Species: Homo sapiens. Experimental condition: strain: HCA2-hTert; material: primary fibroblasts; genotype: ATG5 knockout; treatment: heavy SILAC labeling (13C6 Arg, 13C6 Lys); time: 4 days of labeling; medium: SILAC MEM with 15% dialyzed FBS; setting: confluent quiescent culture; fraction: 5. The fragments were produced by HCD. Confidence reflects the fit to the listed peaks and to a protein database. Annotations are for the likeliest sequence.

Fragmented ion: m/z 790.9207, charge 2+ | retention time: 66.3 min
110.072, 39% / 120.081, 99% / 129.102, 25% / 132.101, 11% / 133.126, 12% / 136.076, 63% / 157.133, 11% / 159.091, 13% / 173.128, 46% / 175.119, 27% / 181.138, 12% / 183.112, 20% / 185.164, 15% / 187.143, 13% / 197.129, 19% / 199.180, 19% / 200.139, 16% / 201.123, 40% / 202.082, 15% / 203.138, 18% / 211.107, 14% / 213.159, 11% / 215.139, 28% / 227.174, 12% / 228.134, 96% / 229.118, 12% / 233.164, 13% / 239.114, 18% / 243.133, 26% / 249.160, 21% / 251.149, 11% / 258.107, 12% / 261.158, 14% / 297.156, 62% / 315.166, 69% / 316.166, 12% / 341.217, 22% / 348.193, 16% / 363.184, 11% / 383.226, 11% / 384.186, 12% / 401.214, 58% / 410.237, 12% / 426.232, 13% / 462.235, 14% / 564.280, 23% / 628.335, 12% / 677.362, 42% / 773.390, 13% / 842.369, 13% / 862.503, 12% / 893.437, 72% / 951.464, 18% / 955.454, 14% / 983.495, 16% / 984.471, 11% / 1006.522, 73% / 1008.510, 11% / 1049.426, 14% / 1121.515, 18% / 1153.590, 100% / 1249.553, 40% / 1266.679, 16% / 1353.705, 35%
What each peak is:
y1: 175.119
y3: 401.214
y4: 564.280
y5: 677.362
y7: 893.437
y8: 1006.522
y9: 1153.590
y10: 1266.679
y11: 1353.705
b2: 228.134
b3: 315.166
y3-NH3: 384.186
b2-NH3: 211.107
b3-H2O: 297.156
b4-H2O: 410.237
a2: 200.139
internal SL-CO: 173.128
internal SL-H2O: 183.112
internal LT-CO: 187.143
internal LT-H2O: 197.129
internal SL: 201.123
internal NS: 202.082
internal LT: 215.139
internal DL: 229.118
internal LF-CO: 233.164
internal LF: 261.158
internal SLF: 348.193
internal NSLF: 462.235
F immonium: 120.081
Y immonium: 136.076
Candidate peptides: {"INSLFLTDLYPER": 0.99}
Calculated mass: 1579.8246 Da; Precursor mass error: +1.4 ppm; Bond coverage: 9 of 12; Protein: Septin-2 (SEPTIN2, Q15019); Position in protein: 54-66; Species: Homo sapiens; Observed mass: 1579.827 Da; Order not shown by the fragments: I1-N2, T7-D8, P11-E12